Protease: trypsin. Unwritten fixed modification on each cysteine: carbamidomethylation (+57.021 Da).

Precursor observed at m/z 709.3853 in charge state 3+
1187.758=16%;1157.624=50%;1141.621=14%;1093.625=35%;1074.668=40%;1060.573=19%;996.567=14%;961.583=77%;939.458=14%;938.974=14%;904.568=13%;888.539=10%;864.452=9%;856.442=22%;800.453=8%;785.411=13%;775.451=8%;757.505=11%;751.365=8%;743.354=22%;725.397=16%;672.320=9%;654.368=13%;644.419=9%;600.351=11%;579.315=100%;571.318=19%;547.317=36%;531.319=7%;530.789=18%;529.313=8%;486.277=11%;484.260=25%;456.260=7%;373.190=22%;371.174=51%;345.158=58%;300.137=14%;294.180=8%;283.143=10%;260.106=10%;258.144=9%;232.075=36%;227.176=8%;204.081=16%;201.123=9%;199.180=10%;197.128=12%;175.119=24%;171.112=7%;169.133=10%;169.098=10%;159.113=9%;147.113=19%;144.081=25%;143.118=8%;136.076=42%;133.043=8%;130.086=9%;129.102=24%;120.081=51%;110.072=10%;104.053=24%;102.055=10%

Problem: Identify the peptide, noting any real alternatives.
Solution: IGMAIPAMAIPPVIM(+15.99)NTLEK
Confidence in the match: high, 99%

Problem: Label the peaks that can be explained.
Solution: 102.055: imm(E); 104.053: imm(M); 129.102: y1-H2O; 130.086: y1-NH3; 143.118: a2; 147.113: y1; 171.112: b2; 258.144: y2-H2O; 260.106: int. GMA; 294.180: int. PPV; 300.137: int. PAM; 371.174: int. PAMA; 373.190: b4; 484.260: int. PAMAI; 486.277: b5; 530.789: y9++; 547.317: y10-CH4SO++; 579.315: y10++; 654.368: b7; 751.365: y6; 785.411: b8; 800.453: y7-CH4SO; 856.442: b9; 864.452: y7; 996.567: y9-CH4SO; 1060.573: y9; 1093.625: y10-CH4SO; 1157.624: y10

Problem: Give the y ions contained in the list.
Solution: y1, y6, y7, y9 and y10.

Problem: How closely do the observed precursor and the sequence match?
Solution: The theoretical m/z is 709.3856, which gives an error of -0.4 ppm.

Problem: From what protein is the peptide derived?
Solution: Sideroflexin-3 (Sfxn3, Q91V61), residues 233 to 252.